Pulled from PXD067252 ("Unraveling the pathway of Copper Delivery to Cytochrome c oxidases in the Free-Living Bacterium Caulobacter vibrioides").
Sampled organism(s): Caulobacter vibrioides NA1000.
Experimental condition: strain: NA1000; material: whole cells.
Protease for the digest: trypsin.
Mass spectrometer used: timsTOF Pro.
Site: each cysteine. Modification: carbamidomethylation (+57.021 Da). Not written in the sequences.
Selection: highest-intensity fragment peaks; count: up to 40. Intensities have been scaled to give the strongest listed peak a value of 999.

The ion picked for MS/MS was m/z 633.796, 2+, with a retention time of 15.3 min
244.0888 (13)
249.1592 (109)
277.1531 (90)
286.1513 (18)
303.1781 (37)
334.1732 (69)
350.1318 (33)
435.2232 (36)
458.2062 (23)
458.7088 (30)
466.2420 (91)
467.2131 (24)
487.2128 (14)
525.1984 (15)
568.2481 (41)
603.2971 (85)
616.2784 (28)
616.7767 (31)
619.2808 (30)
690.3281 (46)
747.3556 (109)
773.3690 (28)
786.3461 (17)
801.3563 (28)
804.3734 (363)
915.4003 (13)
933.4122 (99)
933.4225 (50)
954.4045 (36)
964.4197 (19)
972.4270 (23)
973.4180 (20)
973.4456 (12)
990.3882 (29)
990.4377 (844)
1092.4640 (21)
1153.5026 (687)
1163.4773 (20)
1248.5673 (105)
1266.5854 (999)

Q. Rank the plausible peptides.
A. LYGEGGSHYQR [99%]

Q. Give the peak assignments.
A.
| m/z | ion |
|---|---|
| 303.1781 | y2 |
| 466.2420 | y3 |
| 603.2971 | y4 |
| 690.3281 | y5 |
| 747.3556 | y6 |
| 804.3734 | y7 |
| 933.4122 | y8 |
| 467.2131 | y8++ |
| 990.4377 | y9 |
| 1153.5026 | y10 |
| 277.1531 | b2 |
| 334.1732 | b3 |
| 801.3563 | b8 |
| 964.4197 | b9 |
| 1092.4640 | b10 |
| 286.1513 | y2-NH3 |
| 915.4003 | y8-H2O |
| 458.2062 | y8-H2O++ |
| 972.4270 | y9-H2O |
| 973.4180 | y9-NH3 |
| 487.2128 | y9-NH3++ |
| 568.2481 | y10-H2O++ |
| 249.1592 | a2 |
| 1266.5854 | prec |
| 350.1318 | int. YGE |

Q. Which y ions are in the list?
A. y2, y3, y4, y5, y6, y7, y8, y9 and y10.

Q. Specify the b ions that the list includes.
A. b2, b3, b8, b9 and b10.

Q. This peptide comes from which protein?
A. 2'-deoxycytidine 5'-triphosphate deaminase (CCNA_02320, A0A0H3C8S3), residues 318 to 328.

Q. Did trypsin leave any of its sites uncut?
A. No, none.